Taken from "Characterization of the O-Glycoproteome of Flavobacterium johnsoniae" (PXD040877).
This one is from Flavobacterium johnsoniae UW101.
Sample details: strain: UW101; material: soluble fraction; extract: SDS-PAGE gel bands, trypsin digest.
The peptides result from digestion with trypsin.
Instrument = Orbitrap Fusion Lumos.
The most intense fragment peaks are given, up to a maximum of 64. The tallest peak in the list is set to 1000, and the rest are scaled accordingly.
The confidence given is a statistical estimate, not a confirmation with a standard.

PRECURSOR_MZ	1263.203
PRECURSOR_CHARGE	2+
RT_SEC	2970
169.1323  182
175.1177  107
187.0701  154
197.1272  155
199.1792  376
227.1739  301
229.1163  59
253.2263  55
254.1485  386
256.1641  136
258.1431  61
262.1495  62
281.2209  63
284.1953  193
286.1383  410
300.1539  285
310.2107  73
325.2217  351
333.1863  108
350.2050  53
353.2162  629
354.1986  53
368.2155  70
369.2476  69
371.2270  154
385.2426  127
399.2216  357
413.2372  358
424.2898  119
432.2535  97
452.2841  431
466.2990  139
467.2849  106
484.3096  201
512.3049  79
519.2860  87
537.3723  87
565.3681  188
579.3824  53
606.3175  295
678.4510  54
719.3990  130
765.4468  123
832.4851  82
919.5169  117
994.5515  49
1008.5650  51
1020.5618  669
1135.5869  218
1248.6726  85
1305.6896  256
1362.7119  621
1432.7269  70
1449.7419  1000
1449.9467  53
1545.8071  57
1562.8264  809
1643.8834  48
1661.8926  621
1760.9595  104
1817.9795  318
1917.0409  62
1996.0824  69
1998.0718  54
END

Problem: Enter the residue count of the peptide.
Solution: Its length is 26 residues.

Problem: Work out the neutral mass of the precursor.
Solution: Applying (m/z − 1.00728) × 2 yields 2524.391 Da.

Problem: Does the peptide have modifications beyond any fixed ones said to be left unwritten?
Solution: No reportable modification.

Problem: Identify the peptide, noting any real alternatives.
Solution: LIGEVPVGVVLSGGLDTSLISSVASR, probability 99%

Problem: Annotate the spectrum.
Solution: y1 at 175.1177; y2 at 262.1495; y3 at 333.1863; y4 at 432.2535; y5 at 519.2860; y6 at 606.3175; y7 at 719.3990; y8 at 832.4851; y9 at 919.5169; y10 at 1020.5618; y11 at 1135.5869; y12 at 1248.6726; y13 at 1305.6896; y14 at 1362.7119; y15 at 1449.7419; y16 at 1562.8264; y17 at 1661.8926; y18 at 1760.9595; y19 at 1817.9795; y20 at 1917.0409; b2 at 227.1739; b3 at 284.1953; b4 at 413.2372; b5 at 512.3049; b8 at 765.4468; y15-NH3 at 1432.7269; y16-NH3 at 1545.8071; y17-H2O at 1643.8834; y21-H2O at 1996.0824; a2 at 199.1792; a4 at 385.2426; a5 at 484.3096; int. VP-CO at 169.1323; int. GE at 187.0701; int. VP at 197.1272; int. EV at 229.1163; int. PVG at 254.1485; int. VGV at 256.1641; int. LSG at 258.1431; int. GEV at 286.1383; int. IGE at 300.1539; int. VPVG at 353.2162; int. GVVL at 369.2476; int. IGEV at 399.2216; int. PVGVV at 452.2841; int. PVGVVL at 565.3681

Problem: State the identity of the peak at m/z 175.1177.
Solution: The peak at m/z 175.1177 is y1: the last residue (R), charge 1+.